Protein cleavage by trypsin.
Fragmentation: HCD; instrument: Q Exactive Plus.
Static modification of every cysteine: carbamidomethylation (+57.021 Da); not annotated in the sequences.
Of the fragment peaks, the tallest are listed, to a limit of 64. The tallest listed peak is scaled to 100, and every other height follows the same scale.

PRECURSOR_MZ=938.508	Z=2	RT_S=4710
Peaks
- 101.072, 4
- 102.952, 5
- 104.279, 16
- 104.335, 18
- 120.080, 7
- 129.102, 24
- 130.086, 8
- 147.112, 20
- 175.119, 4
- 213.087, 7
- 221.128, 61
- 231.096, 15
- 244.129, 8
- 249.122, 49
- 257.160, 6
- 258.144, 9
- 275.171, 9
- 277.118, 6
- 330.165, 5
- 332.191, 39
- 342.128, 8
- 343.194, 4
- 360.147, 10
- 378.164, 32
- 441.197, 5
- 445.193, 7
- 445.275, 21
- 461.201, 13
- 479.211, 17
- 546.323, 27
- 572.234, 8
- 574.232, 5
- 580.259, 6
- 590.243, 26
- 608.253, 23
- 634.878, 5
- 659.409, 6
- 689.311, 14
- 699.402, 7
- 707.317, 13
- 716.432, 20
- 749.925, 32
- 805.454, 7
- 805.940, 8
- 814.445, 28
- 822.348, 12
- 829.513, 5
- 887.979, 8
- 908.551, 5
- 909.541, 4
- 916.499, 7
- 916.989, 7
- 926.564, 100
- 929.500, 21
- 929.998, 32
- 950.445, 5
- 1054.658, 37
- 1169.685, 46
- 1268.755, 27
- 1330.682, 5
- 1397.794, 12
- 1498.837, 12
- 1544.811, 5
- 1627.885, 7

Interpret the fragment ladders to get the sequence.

Neutral precursor mass: 1875.001 Da, from m/z 938.508 at charge 2+.

Starting from water plus a proton (19.018), the y series reads from the C-terminus:
y1 147.112: +128.094 = K
y2 275.171: +128.059 = Q
y3 332.191: +57.020 = G
y4 445.275: +113.084 = L/I
y5 546.323: +101.048 = T
y6 659.409: +113.086 = L/I
y7 716.432: +57.023 = G
y8 829.513: +113.081 = L/I
y9 926.564: +97.051 = P
y10 1054.658: +128.094 = K
y11 1169.685: +115.027 = D
y12 1268.755: +99.070 = V
y13 1397.794: +129.039 = E
y14 1498.837: +101.043 = T
y15 1627.885: +129.048 = E
Subtracting the last y ion from MH+: 248.12 = perhaps F + T (order unknown)

b series, N-terminal residue first, counted from a proton (1.007):
b2 249.122: +248.115 = perhaps F + T (order unknown)
b3 378.164: +129.042 = E
b4 479.211: +101.047 = T
b5 608.253: +129.042 = E
b6 707.317: +99.064 = V
b7 822.348: +115.031 = D
b8 950.445: +128.097 = K
b(n) 1330.682: +380.237 = a gap (residues unknown)
b(n) 1544.811: +214.129 = perhaps L/I + T (order unknown)
Between the last b ion and the whole peptide (MH+ - H2O): 313.19 = a gap (residues unknown)

The steps fix <gap 248.115>ETEVDKPLGLTLGQK, where a mass stands for residues that they leave open. Mass does not tell L from I, so L stands for either.

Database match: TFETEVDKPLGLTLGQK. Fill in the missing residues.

The gap of 248.115 is TF, calculated 248.116.
The whole peptide comes to 1874.999 Da, against 1875.001 measured.

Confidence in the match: 99%
Fragment assignments:
101.072 immonium Q
120.080 immonium F
129.102 y1-18
130.086 y1-17
147.112 y1
213.087 internal ET-18
221.128 a2
231.096 internal ET
244.129 internal DK
249.122 b2
257.160 y2-18
258.144 y2-17
275.171 y2
277.118 internal FE
330.165 internal TEV
332.191 y3
343.194 internal VDK
378.164 b3
445.193 internal TEVD
445.275 y4
461.201 b4-18
479.211 b4
546.323 y5
580.259 a5
590.243 b5-18
608.253 b5
634.878 y12^2+
659.409 y6
689.311 b6-18
699.402 y13^2+
707.317 b6
716.432 y7
749.925 y14^2+
805.940 y15-17^2+
814.445 y15^2+
822.348 b7
829.513 y8
887.979 y16^2+
908.551 y9-18
909.541 y9-17
926.564 y9
929.500 precursor-18^2+
929.998 precursor-17^2+
950.445 b8
1054.658 y10
1169.685 y11
1268.755 y12
1330.682 b12
1397.794 y13
1498.837 y14
1544.811 b14
1627.885 y15